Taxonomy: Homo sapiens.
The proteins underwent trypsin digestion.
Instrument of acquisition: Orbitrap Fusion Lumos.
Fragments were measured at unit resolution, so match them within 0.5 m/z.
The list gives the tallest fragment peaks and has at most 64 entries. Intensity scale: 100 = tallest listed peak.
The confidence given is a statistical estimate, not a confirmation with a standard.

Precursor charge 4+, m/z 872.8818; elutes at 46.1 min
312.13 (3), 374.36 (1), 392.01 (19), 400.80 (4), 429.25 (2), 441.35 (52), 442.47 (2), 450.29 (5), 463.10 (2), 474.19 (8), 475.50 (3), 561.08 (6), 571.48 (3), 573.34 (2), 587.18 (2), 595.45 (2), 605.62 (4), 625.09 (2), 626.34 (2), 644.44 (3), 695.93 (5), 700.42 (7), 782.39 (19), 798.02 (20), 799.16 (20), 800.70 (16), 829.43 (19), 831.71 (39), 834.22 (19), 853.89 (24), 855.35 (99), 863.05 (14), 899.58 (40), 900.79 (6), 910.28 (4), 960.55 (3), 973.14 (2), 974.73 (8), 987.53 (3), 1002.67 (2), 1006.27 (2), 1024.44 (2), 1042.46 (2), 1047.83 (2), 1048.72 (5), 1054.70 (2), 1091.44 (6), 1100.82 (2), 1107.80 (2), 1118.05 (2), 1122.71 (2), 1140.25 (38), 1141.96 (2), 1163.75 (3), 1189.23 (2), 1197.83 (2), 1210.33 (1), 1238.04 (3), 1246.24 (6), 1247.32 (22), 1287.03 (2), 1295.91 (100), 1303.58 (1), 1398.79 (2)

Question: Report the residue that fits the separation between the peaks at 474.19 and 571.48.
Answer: The distance between the peaks is 97.29, which fits the residue mass of proline (P), 97.05.

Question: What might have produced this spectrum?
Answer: [TMT6plex]-DEPQTVPDVPSFGES[Phospho]PPLS[Phospho]PIDM[Oxidation]DTQER (85%); else [TMT6plex]-DEPQTVPDVPS[Phospho]FGESPPLS[Phospho]PIDM[Oxidation]DTQER (10%)

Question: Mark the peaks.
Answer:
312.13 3 n/a
374.36 1 n/a
392.01 19 n/a
400.80 4 n/a
429.25 2 n/a
441.35 52 n/a
442.47 2 n/a
450.29 5 n/a
463.10 2 n/a
474.19 8 b2
475.50 3 n/a
561.08 6 y9^2
571.48 3 b3
573.34 2 n/a
587.18 2 n/a
595.45 2 y10-H3PO4^2
605.62 4 n/a
625.09 2 n/a
626.34 2 n/a
644.44 3 y10^2
695.93 5 n/a
700.42 7 y12-H3PO4^2
782.39 19 b5-H2O
798.02 20 y13^2
799.16 20 n/a
800.70 16 b5
829.43 19 n/a
831.71 39 n/a
834.22 19 n/a
853.89 24 n/a
855.35 99 b14-H2O^2
863.05 14 n/a
899.58 40 b6
900.79 6 n/a
910.28 4 y7
960.55 3 n/a
973.14 2 n/a
974.73 8 y16^2
987.53 3 b16-H2O^2
1002.67 2 n/a
1006.27 2 n/a
1024.44 2 n/a
1042.46 2 n/a
1047.83 2 n/a
1048.72 5 n/a
1054.70 2 n/a
1091.44 6 n/a
1100.82 2 n/a
1107.80 2 n/a
1118.05 2 n/a
1122.71 2 n/a
1140.25 38 y19^2
1141.96 2 n/a
1163.75 3 n/a
1189.23 2 n/a
1197.83 2 n/a
1210.33 1 n/a
1238.04 3 y21-H2O^2
1246.24 6 n/a
1247.32 22 y21^2
1287.03 2 n/a
1295.91 100 y22^2
1303.58 1 n/a
1398.79 2 n/a

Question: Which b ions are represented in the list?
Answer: b2, b3, b5 and b6.